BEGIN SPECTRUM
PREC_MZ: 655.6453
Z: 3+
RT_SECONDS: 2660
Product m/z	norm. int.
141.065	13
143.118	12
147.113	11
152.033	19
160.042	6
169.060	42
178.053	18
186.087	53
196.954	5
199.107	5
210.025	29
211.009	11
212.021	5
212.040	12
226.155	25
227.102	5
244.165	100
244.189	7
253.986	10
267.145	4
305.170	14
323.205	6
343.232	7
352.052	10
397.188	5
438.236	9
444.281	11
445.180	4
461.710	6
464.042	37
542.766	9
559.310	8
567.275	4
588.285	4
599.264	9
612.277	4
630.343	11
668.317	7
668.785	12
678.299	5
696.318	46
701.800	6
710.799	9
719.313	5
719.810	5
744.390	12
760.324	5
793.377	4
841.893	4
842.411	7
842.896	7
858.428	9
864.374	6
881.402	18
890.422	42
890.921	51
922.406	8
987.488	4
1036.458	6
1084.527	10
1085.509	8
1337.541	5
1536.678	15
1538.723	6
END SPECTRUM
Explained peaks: 147.113: y1, 244.165: y2, 343.232: y3, 444.281: y4, 559.310: y5, 630.343: y6, 744.390: y7, 858.428: y8, 987.488: y9, 1084.527: y10, 542.766: y10^2+, 793.377: y14^2+, 841.893: y15^2+, 890.422: y16^2+, 186.087: b2, 881.402: b8, 226.155: y2-18, 169.060: b2-17, 864.374: b8-17, 199.107: internal EP-28, 227.102: internal EP, 323.205: internal PPK, 438.236: internal PPKD, 567.275: internal PPKDE, 599.264: internal PKDEE, 696.318: internal PPKDEE, 890.921: y16^2+ 13C
Candidate sequences: {"GQPPKDEEPENNADTVPK": "confident"}
Calculated monoisotopic mass: 1963.9123 Da; Bond coverage: 13 of 17; Source protein: Casein kinase II subunit beta (CkIIbeta, P08182); Residues: 216-233; Species: Drosophila melanogaster; Precursor neutral mass: 1963.914 Da; Order not shown by the fragments: G1-Q2, K5-E8

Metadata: Sample source (organism): Drosophila melanogaster. The sample: material: whole adult flies; extract: anti-GFP immunoprecipitate. Protein cleavage by trypsin. The data come from Q Exactive.